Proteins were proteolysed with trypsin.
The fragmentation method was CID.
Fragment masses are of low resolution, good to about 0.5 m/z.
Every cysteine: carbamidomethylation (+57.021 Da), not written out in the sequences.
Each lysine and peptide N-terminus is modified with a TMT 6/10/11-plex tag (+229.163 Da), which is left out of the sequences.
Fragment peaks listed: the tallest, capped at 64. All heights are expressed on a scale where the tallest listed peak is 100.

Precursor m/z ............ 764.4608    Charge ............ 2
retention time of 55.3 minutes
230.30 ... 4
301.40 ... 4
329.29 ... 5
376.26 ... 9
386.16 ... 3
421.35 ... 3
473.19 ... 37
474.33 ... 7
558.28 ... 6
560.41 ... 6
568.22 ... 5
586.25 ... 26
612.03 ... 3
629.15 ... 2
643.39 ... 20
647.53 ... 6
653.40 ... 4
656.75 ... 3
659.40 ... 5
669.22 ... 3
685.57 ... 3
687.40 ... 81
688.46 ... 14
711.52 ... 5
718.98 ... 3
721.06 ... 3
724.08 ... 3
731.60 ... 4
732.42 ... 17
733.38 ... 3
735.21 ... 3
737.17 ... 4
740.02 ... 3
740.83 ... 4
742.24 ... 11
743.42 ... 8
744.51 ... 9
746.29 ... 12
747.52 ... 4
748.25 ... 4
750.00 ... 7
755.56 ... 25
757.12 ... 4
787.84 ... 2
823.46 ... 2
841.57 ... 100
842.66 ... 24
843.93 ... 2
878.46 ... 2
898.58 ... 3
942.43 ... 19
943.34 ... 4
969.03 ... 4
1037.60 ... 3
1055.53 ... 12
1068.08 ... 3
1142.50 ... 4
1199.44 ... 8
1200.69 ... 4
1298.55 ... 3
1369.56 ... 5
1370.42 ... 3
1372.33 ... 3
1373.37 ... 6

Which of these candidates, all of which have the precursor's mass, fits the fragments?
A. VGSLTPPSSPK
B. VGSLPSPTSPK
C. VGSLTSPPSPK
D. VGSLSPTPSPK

The answer is A, VGSLTPPSSPK. Tally of matched b and y ions: 16 for A, 11 for B, 14 for C and 11 for D.

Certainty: 0.99
Peak annotations: 841.57 is y6, 687.40 is b5, 473.19 is y2 or b3, 586.25 is b4, 755.56 is precursor-H2O++, 842.66 is y6 iso1, 942.43 is y7, 688.46 is b5 iso1, 1055.53 is y8 or b9, 744.51 is y5, 376.26 is y1, 558.28 is a4, 560.41 is y3, 568.22 is b4-H2O, 659.40 is a5, 329.29 is b1, 1142.50 is y9, 943.34 is y7 iso1, 421.35 is y6++, 386.16 is b2, 669.22 is b5-H2O, 823.46 is y6-H2O